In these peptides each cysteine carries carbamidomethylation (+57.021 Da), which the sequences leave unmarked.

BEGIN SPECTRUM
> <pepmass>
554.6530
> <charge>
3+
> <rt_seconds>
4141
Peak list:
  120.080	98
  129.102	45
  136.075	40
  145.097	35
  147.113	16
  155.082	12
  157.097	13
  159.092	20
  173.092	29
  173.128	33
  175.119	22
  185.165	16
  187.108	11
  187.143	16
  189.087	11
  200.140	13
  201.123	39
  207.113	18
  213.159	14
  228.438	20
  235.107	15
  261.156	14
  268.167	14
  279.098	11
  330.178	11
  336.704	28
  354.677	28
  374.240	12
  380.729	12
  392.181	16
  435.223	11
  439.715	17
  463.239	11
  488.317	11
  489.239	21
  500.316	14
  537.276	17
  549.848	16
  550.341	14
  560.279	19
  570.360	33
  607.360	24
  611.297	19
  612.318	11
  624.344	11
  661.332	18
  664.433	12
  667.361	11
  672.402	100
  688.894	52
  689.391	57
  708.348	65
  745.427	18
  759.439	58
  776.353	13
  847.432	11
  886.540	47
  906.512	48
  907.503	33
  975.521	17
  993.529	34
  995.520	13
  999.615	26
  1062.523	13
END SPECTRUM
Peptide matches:
1. ATIYDVLSTKPVLNK	99%
Molecular formula: C76H128N18O23
Calculated mass: 1660.9400 Da
Precursor mass error: -1.7 ppm
Matched intensity: 33%
Backbone bonds with an ion: 10 of 14
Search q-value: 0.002
Taxon: Rattus norvegicus
Measured neutral mass: 1660.937 Da
Cleavage: one end was not made by the enzyme
Order taken from the database: A1-T2, S8-K10, P11-V12
Assignments:
ion	m/z
y12++ M+1	689.391
y12++	688.894
y8	886.540
y1-H2O	129.102
immonium Y	136.075
a2	145.097
y5	570.360
b2	173.092
y9	999.615
y11++	607.360
y13++	745.427
int IYD	392.181
y1	147.113
y10++	549.848
b3-H2O	268.167
y9++	500.316
y2	261.156
b2-H2O	155.082
y3	374.240

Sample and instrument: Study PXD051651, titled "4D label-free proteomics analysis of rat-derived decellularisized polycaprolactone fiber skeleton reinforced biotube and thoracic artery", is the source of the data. Sample species: Rattus norvegicus. The sample: material: decellularized polycaprolactone fiber reinforced biotube. The digesting enzyme was trypsin. Mass spectrometer: Orbitrap Fusion. Fragmentation method: HCD.